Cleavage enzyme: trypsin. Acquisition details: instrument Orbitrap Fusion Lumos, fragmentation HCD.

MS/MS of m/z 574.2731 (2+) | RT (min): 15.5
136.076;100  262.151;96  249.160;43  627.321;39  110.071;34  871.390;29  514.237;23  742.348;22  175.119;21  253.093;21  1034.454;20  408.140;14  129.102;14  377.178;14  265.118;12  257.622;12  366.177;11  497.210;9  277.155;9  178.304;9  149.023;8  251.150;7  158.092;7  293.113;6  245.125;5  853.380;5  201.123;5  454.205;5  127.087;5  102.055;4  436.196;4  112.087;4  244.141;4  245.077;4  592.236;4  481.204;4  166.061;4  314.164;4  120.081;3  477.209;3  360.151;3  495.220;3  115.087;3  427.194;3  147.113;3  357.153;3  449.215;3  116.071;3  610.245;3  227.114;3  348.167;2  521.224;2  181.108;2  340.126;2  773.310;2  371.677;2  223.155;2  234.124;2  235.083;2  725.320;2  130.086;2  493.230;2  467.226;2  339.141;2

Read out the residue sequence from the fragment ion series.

The precursor sits at m/z 574.2731 with charge 2+, so the neutral mass is 1146.532 Da.

Stepping through the y ions from the C-terminus, beginning from water plus a proton (19.018):
y1 175.119: +156.101 = R
y2 262.151: +87.032 = S
y3 377.178: +115.027 = D
y4 514.237: +137.059 = H
y5 627.321: +113.084 = L/I
y6 742.348: +115.027 = D
y7 871.390: +129.042 = E
y8 1034.454: +163.064 = Y
The whole peptide (MH+) lies 113.08 above the last y ion, matching L/I

b series (read from the N-terminus; start 1.007, a proton):
b2 277.155: +276.148 = a gap (could be L/I + Y, in either order)
b4 521.224: +244.069 = a gap (could be D + E, or M(+15.99) + P, in either order)

The spectrum is assigned to IYEDIHDSR, calculated mass 1146.531 Da. Note that the steps do not separate L from I.

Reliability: high
Peak assignments: immonium Y 136.076; y2 262.151; a2 249.160; y5 627.321; immonium H 110.071; y7 871.390; y4 514.237; y6 742.348; y1 175.119; int(HD) 253.093; y8 1034.454; int(YED) 408.140; y3 377.178; int(YE-28) 265.118; y4^2 257.622; int(DIH) 366.177; y4-17 497.210; b2 277.155; int(IH) 251.150; y1-17 158.092; int(YE) 293.113; y2-17 245.125; y7-18 853.380; immonium E 102.055; y7^2 436.196; immonium R-17 112.087; y2-18 244.141; int(ED) 245.077; int(DIHD) 481.204; y5^2 314.164; y3-17 360.151; int(EDIH) 495.220; y7-18^2 427.194; b4 521.224; int(HDS) 340.126; y6^2 371.677; int(IH-28) 223.155; y6-17 725.320; a4 493.230